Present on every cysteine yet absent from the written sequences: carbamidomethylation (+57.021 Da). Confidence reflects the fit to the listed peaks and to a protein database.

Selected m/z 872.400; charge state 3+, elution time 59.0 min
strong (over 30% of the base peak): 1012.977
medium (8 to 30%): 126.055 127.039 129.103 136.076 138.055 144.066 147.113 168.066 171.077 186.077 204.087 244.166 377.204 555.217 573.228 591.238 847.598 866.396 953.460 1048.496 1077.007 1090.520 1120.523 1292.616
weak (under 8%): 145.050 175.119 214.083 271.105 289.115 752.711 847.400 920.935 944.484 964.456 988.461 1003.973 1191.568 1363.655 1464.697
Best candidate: SSGGSSGAPSTSSTTATTHGAEGYVTEK (99%)
Formula: C105H167N31O47; Monoisotopic mass: 2614.1631 Da; Intensity explained: 61%; Backbone bonds with an ion: 15 of 27; Measured neutral mass: 2614.178 Da; Residues the ladder does not order: S1-G4, T11-T14, G20-V25, T26-E27
Peaks accounted for:
147.113: y1
377.204: y3
953.460: y9
1090.520: y10
1191.568: y11
1292.616: y12
1363.655: y13
1464.697: y14
920.935: y18++
964.456: y19++
1012.977: y20++
1048.496: y21++
1077.007: y22++
1120.523: y23++
289.115: b4
591.238: b8
129.103: y1-H2O
1003.973: y20-H2O++
214.083: b3-H2O
271.105: b4-H2O
573.228: b8-H2O
866.396: precursor-H2O+++
136.076: immonium Y

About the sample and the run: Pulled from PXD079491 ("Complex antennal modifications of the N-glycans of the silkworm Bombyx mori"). Sample from Bombyx mori. The digest was prepared with trypsin. Instrument: Q Exactive HF (fragmentation by HCD).